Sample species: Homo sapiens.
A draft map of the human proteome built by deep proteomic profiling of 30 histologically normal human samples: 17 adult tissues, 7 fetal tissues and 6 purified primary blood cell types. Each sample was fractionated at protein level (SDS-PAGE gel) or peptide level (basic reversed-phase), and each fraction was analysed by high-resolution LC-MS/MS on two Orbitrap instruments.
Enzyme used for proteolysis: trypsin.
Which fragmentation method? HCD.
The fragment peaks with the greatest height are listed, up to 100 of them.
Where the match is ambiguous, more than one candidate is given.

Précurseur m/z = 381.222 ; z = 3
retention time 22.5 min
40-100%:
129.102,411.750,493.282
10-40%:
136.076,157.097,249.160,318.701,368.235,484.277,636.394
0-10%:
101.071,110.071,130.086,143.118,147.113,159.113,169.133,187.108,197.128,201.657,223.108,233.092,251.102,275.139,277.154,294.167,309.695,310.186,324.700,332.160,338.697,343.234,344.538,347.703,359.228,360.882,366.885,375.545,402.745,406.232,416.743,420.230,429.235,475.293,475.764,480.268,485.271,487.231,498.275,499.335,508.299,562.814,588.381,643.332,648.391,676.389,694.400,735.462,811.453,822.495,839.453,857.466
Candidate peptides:
  [Carbamyl]-LYSVHRPVK, probability 99%
Observed mass: 1140.644 Da
Peaks accounted for: 493.282 y8^2+; 411.750 y7^2+; 129.102 a1; 136.076 imm(Y); 318.701 y5^2+; 636.394 y5; 368.235 y6^2+; 484.277 y8-H2O^2+; 157.097 b1; 499.335 y4; 147.113 y1; 159.113 internal SV-CO; 735.462 y6; 343.234 y3; 251.102 internal YS; 822.495 y7; 375.545 p-NH3^3+; 223.108 internal YS-CO; 130.086 y1-NH3; 110.071 imm(H); 402.745 y7-H2O^2+; 187.108 internal SV; 233.092 internal YS-H2O; 487.231 internal YSVH; 480.268 internal SVHR; 294.167 internal HR; 498.275 b8^2+; 197.128 internal PV; 310.186 y5-NH3^2+; 169.133 internal PV-CO